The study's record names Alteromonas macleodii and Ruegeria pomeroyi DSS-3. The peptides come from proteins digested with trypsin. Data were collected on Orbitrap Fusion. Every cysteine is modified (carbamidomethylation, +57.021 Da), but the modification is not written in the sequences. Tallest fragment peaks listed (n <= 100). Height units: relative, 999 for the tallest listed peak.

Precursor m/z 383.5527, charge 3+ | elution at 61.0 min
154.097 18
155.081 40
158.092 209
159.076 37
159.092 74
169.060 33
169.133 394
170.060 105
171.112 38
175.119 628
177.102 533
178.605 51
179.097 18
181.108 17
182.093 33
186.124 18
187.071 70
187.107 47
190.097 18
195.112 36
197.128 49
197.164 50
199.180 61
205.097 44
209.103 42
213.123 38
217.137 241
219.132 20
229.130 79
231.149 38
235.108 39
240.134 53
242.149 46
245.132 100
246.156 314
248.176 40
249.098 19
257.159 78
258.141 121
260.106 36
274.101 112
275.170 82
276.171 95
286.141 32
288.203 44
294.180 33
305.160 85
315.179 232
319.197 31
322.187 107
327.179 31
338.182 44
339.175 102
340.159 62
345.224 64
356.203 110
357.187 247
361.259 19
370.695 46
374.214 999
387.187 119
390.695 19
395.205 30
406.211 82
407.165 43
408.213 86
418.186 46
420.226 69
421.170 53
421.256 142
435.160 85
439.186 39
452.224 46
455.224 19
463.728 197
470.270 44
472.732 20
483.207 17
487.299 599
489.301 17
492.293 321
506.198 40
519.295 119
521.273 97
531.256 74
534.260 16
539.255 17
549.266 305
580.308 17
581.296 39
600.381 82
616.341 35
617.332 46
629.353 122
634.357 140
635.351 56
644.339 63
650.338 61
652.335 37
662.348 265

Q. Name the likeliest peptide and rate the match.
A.
* KFSGELLQAR | 99%

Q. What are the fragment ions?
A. y(1)-NH3 at 158.092; internal GE-CO at 159.076; internal GE-H2O at 169.060; y(1) at 175.119; y(3)-NH3++ at 179.097; internal GE at 187.071; y(2)-NH3 at 229.130; internal FS at 235.108; internal LQ at 242.149; y(2) at 246.156; a(2) at 248.176; internal SGE at 274.101; b(2) at 276.171; y(3)-H2O at 356.203; y(3)-NH3 at 357.187; y(3) at 374.214; internal SGEL at 387.187; b(4) at 420.226; internal FSGE at 421.170; y(4)-NH3 at 470.270; y(4) at 487.299; a(5) at 521.273; b(5)-H2O at 531.256; b(5) at 549.266; y(5) at 600.381; a(6) at 634.357; b(6)-H2O at 644.339; b(6) at 662.348

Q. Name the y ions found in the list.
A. y1, y2, y3, y4 and y5.

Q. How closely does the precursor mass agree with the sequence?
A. Referenced to the computed m/z of 383.5523, the error is +1.1 ppm.

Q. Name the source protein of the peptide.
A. Uncharacterized protein (SPOA0088, Q5LLD9, Ruegeria pomeroyi), residues 113 to 122.